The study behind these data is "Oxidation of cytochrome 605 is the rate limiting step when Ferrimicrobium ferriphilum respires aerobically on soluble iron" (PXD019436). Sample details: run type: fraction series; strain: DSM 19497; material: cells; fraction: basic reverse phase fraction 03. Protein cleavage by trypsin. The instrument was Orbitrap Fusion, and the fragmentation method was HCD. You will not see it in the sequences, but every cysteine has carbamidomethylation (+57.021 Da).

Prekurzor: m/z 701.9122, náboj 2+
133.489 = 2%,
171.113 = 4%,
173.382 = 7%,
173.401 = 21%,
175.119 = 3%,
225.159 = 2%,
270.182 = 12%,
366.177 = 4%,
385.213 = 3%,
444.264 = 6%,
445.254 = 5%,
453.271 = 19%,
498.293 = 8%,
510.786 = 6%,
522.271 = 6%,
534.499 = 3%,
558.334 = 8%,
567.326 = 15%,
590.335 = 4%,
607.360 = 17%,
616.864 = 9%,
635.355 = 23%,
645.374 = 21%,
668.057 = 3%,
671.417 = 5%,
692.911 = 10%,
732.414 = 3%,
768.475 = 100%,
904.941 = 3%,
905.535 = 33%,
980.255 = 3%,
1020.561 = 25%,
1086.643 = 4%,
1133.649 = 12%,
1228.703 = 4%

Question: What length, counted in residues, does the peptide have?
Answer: Its length is 13 residues.

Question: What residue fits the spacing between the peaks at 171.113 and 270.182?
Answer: For a gap of 99.069, the match is valine (V), with residue mass 99.068.

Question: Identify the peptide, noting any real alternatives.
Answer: IGVLDHPLLQAAR
Estimated confidence: almost certain
Runners-up: none

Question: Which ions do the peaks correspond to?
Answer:
175.119,y1
445.254,y4
558.334,y5
671.417,y6
768.475,y7
905.535,y8
453.271,y8 2+
1020.561,y9
510.786,y9 2+
1133.649,y10
567.326,y10 2+
616.864,y11 2+
645.374,y12 2+
171.113,b2
270.182,b3
498.293,b5
635.355,b6
732.414,b7
1086.643,b10
1228.703,b12
607.360,a6
692.911,parent-H2O 2+
366.177,internal-LDH
385.213,internal-GVLD

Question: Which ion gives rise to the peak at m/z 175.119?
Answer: m/z 175.119 is identified as y1, representing the last residue (R), charge 1+.

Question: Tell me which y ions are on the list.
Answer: y1, y4, y5, y6, y7, y8, y9, y10, y11 and y12.